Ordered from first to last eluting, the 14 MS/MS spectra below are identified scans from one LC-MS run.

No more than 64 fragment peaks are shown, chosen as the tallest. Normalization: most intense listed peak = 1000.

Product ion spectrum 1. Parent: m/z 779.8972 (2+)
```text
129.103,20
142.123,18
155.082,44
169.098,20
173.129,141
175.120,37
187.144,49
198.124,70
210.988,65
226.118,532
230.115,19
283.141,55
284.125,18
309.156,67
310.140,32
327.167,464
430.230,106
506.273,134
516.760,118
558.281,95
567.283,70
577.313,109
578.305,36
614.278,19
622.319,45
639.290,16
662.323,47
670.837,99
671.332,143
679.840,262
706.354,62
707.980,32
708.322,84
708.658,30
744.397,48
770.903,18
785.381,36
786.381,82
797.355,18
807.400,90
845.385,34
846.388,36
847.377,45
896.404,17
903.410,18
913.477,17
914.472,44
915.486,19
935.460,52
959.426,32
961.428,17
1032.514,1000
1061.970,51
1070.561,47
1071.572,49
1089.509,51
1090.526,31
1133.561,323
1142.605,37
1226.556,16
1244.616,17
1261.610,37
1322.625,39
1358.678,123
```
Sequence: TVPQTPQTEAPAYR, near certain
Order taken from the database: T1-V2, P11-Y13
Assignments:
* 169.098 = internal AP
* 173.129 = a2
* 175.120 = y1
* 198.124 = internal PQ-CO
* 226.118 = internal PQ
* 230.115 = internal QT
* 309.156 = internal PQT-H2O
* 327.167 = internal PQT
* 506.273 = y4
* 516.760 = y9²⁺
* 558.281 = y10-H2O²⁺
* 567.283 = y10²⁺
* 577.313 = y5
* 670.837 = y12-H2O²⁺
* 671.332 = y12-NH3²⁺
* 679.840 = y12²⁺
* 706.354 = y6
* 807.400 = y7
* 935.460 = y8
* 1032.514 = y9
* 1133.561 = y10
* 1261.610 = y11
* 1358.678 = y12

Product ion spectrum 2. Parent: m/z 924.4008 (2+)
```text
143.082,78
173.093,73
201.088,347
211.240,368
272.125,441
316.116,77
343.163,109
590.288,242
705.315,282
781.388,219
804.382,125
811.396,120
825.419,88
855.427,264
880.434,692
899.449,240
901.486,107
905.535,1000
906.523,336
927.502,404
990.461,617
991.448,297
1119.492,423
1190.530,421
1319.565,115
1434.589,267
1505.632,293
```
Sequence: AEAAADEAEGEVDETANR, near certain
Order taken from the database: A1-E2, G10-E11, E14-R18
Assignments:
* 143.082 = internal AA
* 173.093 = a2
* 201.088 = b2
* 272.125 = b3
* 316.116 = internal ADE
* 343.163 = b4
* 590.288 = y5
* 705.315 = y6
* 804.382 = y7
* 990.461 = y9
* 1119.492 = y10
* 1190.530 = y11
* 1319.565 = y12
* 1434.589 = y13
* 1505.632 = y14

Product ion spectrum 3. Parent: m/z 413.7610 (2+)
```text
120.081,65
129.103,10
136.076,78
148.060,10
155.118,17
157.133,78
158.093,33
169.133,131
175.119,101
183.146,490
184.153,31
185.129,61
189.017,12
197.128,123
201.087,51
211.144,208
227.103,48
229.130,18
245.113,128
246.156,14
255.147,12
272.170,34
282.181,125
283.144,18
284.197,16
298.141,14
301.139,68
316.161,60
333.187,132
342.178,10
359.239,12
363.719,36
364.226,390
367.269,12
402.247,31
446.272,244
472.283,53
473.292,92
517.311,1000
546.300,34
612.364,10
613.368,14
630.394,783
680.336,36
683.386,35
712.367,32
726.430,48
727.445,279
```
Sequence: VPLAISAR, near certain
Order taken from the database: none
Assignments:
* 157.133 = internal LA-CO
* 158.093 = y1-NH3
* 169.133 = a2
* 175.119 = y1
* 185.129 = internal LA
* 197.128 = b2
* 211.144 = internal PL
* 229.130 = y2-NH3
* 246.156 = y2
* 282.181 = internal PLA
* 316.161 = y3-NH3
* 333.187 = y3
* 364.226 = y7²⁺
* 446.272 = y4
* 517.311 = y5
* 613.368 = y6-NH3
* 630.394 = y6
* 727.445 = y7

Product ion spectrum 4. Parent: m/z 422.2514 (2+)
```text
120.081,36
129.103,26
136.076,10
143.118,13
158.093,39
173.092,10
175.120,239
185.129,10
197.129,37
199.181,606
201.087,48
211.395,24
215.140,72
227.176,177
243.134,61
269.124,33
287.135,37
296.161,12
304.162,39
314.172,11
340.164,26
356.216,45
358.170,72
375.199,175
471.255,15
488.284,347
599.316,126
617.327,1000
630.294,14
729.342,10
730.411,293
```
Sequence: LLEIAER, very likely; LIELAER, long shot
Mass alone cannot separate the I and L versions.
Order taken from the database: none
Assignments, taking the likeliest candidate:
* 158.093 = y1-NH3
* 173.092 = internal AE-CO
* 175.120 = y1
* 185.129 = internal IA
* 199.181 = a2
* 201.087 = internal AE
* 215.140 = internal LE-CO
* 227.176 = b2
* 243.134 = internal LE
* 287.135 = y2-NH3
* 296.161 = internal EIA-H2O
* 304.162 = y2
* 314.172 = internal EIA
* 356.216 = b3
* 358.170 = y3-NH3
* 375.199 = y3
* 471.255 = y4-NH3
* 488.284 = y4
* 599.316 = y5-H2O
* 617.327 = y5
* 730.411 = y6

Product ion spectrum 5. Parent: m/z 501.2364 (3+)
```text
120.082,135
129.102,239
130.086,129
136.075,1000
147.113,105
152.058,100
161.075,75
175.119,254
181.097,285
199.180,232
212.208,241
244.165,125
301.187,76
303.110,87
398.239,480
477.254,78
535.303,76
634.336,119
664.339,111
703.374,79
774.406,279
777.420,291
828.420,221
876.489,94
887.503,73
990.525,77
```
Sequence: YC[+57.0215]GMNVLEHPGPK, near certain
Order taken from the database: Y1-M4
Assignments:
* 129.102 = y1-H2O
* 130.086 = y1-NH3
* 136.075 = Imm-Y
* 147.113 = y1
* 244.165 = y2
* 301.187 = y3
* 303.110 = internal GMN
* 398.239 = y4
* 535.303 = y5
* 664.339 = y6
* 777.420 = y7
* 876.489 = y8
* 990.525 = y9

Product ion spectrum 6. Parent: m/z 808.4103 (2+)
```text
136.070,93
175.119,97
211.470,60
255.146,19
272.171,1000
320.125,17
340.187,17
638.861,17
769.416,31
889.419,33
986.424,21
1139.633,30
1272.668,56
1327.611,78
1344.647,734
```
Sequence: RILQEEPSEFDPR, very likely
Order taken from the database: R1-E6, P7-D11
Assignments:
* 175.119 = y1
* 255.146 = y2-NH3
* 272.171 = y2
* 769.416 = b6
* 1327.611 = b11-NH3
* 1344.647 = b11

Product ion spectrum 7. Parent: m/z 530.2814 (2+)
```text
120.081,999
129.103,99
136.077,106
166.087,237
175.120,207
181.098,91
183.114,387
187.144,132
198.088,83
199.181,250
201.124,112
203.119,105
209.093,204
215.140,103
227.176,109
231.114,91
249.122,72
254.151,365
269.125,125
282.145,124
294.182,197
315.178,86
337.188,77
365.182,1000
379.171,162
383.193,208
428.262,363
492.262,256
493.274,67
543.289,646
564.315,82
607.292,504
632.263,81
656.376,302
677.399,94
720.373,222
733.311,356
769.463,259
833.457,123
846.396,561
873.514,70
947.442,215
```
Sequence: EPLLDLGM[+15.9949]R, near certain
Order taken from the database: E1-P2, L6-M8
Assignments:
* 175.120 = y1
* 209.093 = b2-H2O
* 315.178 = y3-CH4SO
* 428.262 = y4-CH4SO
* 492.262 = y4
* 543.289 = y5-CH4SO
* 607.292 = y5
* 656.376 = y6-CH4SO
* 720.373 = y6
* 769.463 = y7-CH4SO
* 833.457 = y7

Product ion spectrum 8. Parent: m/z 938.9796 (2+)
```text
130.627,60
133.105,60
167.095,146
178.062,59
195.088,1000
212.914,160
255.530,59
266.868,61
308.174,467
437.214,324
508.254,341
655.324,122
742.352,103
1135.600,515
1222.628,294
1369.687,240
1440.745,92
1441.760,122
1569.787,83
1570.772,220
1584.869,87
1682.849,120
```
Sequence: GHIEAFSPATGSEFSVIK, very likely
Order taken from the database: G1-H2, P8-K18
Assignments:
* 167.095 = a2
* 195.088 = b2
* 308.174 = b3
* 437.214 = b4
* 508.254 = b5
* 655.324 = b6
* 742.352 = b7
* 1135.600 = y11
* 1222.628 = y12
* 1369.687 = y13
* 1440.745 = y14
* 1441.760 = y14 M+1
* 1569.787 = y15
* 1682.849 = y16

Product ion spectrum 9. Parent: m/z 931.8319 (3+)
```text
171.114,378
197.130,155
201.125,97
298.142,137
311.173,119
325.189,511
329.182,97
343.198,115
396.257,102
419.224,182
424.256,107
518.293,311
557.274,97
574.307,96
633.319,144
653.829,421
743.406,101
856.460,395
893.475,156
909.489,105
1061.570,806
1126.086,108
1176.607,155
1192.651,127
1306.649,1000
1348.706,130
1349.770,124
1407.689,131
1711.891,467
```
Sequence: LGATVTEPEALPEHGVTVVFIDVGNTK, very likely
Order taken from the database: L1-G2, A3-T4, P8-L11, P12-E13, H14-V16, T17-V19, F20-I21, G24-K27
Assignments:
* 171.114 = b2
* 201.125 = internal TV
* 298.142 = internal PEA
* 325.189 = b4-H2O
* 329.182 = internal GATV
* 343.198 = b4
* 419.224 = y4
* 424.256 = b5-H2O
* 518.293 = y5
* 633.319 = y6
* 743.406 = y14²⁺
* 856.460 = y16²⁺
* 893.475 = y8
* 1061.570 = y20²⁺
* 1126.086 = y21²⁺
* 1176.607 = y22²⁺
* 1192.651 = y11
* 1711.891 = y16

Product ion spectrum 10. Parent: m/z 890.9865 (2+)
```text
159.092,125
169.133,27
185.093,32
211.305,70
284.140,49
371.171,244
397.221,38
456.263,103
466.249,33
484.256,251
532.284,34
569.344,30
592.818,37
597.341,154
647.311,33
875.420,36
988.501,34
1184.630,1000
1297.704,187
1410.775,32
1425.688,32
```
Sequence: SPWLLPVIIDDNKDR, near certain
Order taken from the database: S1-P2, P6-V7, I9-D10, N12-R15
Assignments:
* 159.092 = Imm-W
* 185.093 = b2
* 284.140 = internal PW
* 371.171 = b3
* 397.221 = internal PWL
* 456.263 = a4
* 466.249 = b4-H2O
* 484.256 = b4
* 532.284 = y4
* 569.344 = a5
* 592.818 = y10²⁺
* 597.341 = b5
* 647.311 = y5
* 875.420 = y7
* 988.501 = y8
* 1184.630 = y10
* 1297.704 = y11

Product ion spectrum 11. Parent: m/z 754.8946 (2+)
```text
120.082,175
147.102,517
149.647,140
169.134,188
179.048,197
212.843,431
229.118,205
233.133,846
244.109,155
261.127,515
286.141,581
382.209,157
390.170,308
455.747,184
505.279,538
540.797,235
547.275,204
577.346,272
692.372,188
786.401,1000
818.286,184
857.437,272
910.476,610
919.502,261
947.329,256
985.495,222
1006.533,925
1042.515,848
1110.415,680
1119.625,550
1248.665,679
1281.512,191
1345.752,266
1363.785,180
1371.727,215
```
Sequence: M[+15.9949]IELSNLDVVFGR, near certain
Order taken from the database: M1-I2, N6-L7, V9-R13
Assignments:
* 120.082 = Imm-F
* 233.133 = a2
* 261.127 = b2
* 390.170 = b3
* 577.346 = y5
* 692.372 = y6
* 919.502 = y8
* 1006.533 = y9
* 1119.625 = y10
* 1248.665 = y11
Likely co-fragmented peptide: WGVSAAAPVAVAAAGGAAPAAAAEEK (3+), giving b2 244.109, y5 547.275, y8 786.401, y9 857.437, b10 910.476, y11 985.495, y12 1042.515

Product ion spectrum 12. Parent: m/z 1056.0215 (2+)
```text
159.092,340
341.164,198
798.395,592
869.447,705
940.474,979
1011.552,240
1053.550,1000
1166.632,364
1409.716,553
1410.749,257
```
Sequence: ATWDEVNEIIAAANTYTTK, very likely
Order taken from the database: A1-V6, N7-E8, A13-K19
Assignments:
* 159.092 = Imm-W
* 341.164 = b3-H2O
* 798.395 = y7
* 940.474 = y9
* 1053.550 = y10
* 1166.632 = y11
* 1409.716 = y13

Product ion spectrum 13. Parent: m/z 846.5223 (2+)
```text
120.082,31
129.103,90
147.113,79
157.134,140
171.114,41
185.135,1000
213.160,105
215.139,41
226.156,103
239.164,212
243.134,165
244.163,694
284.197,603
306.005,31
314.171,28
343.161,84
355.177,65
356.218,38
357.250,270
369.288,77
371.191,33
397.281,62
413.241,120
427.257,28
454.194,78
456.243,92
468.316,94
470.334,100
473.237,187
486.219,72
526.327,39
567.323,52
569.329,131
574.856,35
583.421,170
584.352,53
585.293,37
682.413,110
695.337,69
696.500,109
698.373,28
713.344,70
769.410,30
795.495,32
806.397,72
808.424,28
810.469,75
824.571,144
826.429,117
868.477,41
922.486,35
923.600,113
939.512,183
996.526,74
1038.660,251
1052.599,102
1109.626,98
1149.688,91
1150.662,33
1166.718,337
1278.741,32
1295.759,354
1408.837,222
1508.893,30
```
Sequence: IAVLEQDVQILLLPK, near certain
Order taken from the database: I1-V3
Assignments:
* 129.103 = y1-H2O
* 147.113 = y1
* 157.134 = a2
* 171.114 = internal AV
* 213.160 = internal VL
* 215.139 = internal LE-CO
* 226.156 = y2-H2O
* 243.134 = internal LE
* 244.163 = y2
* 284.197 = b3
* 343.161 = internal QDV
* 357.250 = y3
* 369.288 = a4
* 371.191 = internal LEQ
* 397.281 = b4
* 413.241 = internal AVLE
* 456.243 = internal DVQI
* 468.316 = internal QILL
* 470.334 = y4
* 486.219 = internal LEQD
* 526.327 = b5
* 574.856 = y10-H2O²⁺
* 583.421 = y5
* 696.500 = y6
* 769.410 = b7
* 824.571 = y7
* 868.477 = b8
* 996.526 = b9
* 1038.660 = y9
* 1109.626 = b10
* 1149.688 = y10-NH3
* 1166.718 = y10
* 1278.741 = y11-NH3
* 1295.759 = y11
* 1408.837 = y12

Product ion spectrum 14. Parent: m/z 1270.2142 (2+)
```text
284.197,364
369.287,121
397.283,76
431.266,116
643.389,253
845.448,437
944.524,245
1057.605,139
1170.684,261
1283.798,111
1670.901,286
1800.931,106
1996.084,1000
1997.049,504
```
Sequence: LVALFPVEGSDQILLVSDGGQLIR, very likely
Order taken from the database: L1-A3, P6-E8, G9-I13, S17-D18, G19-R24
Assignments:
* 284.197 = b3
* 369.287 = a4
* 397.283 = b4
* 431.266 = internal VALF
* 643.389 = y6
* 845.448 = y8
* 944.524 = y9
* 1057.605 = y10
* 1170.684 = y11
* 1670.901 = y16
* 1996.084 = y19

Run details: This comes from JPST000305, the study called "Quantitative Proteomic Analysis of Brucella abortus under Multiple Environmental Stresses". The sample is from Brucella abortus. The protease used was trypsin. Instrument of acquisition: Q Exactive.